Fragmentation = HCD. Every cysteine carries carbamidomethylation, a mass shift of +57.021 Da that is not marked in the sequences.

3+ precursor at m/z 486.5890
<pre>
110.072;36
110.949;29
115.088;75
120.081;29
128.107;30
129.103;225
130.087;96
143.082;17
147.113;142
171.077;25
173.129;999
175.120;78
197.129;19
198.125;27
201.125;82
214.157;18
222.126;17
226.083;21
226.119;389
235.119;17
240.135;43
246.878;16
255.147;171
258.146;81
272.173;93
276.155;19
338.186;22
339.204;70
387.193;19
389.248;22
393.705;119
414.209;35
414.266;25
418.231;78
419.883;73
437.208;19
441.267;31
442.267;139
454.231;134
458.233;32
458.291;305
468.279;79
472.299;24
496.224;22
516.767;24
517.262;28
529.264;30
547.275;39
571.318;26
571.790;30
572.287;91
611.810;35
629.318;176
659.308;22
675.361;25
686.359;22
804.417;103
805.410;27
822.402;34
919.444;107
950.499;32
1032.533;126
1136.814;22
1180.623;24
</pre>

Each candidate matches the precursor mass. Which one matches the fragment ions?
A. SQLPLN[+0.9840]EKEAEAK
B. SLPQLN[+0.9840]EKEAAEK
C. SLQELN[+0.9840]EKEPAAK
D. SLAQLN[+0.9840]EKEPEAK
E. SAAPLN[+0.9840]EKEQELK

Which one? B, SLPQLN[+0.9840]EKEAAEK.

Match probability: 0.99
Peak labels: 147.113: y1+ | 276.155: y2+ | 418.231: y4+ | 547.275: y5+ | 675.361: y6+ | 338.186: y6++ | 804.417: y7+ | 919.444: y8+ | 1032.533: y9+ | 516.767: y9++ | 629.318: y11++ | 419.883: y11+++ | 201.125: b2+ | 129.103: y1-H2O+ | 130.087: y1-NH3+ | 258.146: y2-H2O+ | 529.264: y5-H2O+ | 393.705: y7-H2O++ | 571.790: y10-H2O++ | 572.287: y10-NH3++ | 173.129: a2+ | 115.088: AA-CO internal | 143.082: AA internal | 198.125: PQ-CO internal | 226.119: PQ internal | 339.204: LPQ internal | 454.231: PQLN[+0.9840] internal